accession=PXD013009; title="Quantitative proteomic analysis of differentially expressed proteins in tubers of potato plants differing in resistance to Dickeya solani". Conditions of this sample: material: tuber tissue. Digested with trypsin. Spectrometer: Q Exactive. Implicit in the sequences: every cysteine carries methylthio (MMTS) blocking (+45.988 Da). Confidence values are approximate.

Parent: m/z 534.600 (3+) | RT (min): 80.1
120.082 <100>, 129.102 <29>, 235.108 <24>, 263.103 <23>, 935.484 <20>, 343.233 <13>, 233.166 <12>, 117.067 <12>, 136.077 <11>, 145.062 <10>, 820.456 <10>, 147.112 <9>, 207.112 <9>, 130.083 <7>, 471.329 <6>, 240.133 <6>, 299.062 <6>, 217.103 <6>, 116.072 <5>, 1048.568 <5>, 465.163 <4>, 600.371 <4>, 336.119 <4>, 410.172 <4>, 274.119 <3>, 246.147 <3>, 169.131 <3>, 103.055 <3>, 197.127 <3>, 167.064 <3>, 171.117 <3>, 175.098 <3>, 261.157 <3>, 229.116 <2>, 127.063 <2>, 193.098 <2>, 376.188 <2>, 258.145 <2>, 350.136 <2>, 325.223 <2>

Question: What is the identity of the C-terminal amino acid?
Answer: K, lysine.

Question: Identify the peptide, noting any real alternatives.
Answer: GSFDFIDGYEKPVK, probability 99%

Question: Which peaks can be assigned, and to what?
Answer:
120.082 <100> immonium F, 129.102 <29> y1-H2O, 235.108 <24> internal SF, 263.103 <23> internal FD, 935.484 <20> y8, 343.233 <13> y3, 233.166 <12> internal FI-CO, 117.067 <12> a2, 136.077 <11> immonium Y, 145.062 <10> b2, 820.456 <10> y7, 147.112 <9> y1, 207.112 <9> internal SF-CO, 130.083 <7> ?, 471.329 <6> y4, 240.133 <6> internal EK-H2O, 299.062 <6> ?, 217.103 <6> ?, 116.072 <5> ?, 1048.568 <5> y9, 465.163 <4> internal DGYE, 600.371 <4> y5, 336.119 <4> internal DGY, 410.172 <4> internal FDF, 274.119 <3> b3-H2O, 246.147 <3> ?, 169.131 <3> ?, 103.055 <3> ?, 197.127 <3> internal PV, 167.064 <3> ?, 171.117 <3> ?, 175.098 <3> ?, 261.157 <3> internal FI, 229.116 <2> ?, 127.063 <2> ?, 193.098 <2> ?, 376.188 <2> internal DFI, 258.145 <2> internal EK, 350.136 <2> internal SFD, 325.223 <2> y3-H2O

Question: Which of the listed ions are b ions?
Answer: b2.

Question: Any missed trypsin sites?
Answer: No site was missed.

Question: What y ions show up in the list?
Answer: y1, y3, y4, y5, y7, y8 and y9.

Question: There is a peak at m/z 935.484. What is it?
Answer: m/z 935.484 is labelled y8, which refers to the last 8 residues (DGYEKPVK), charge 1+.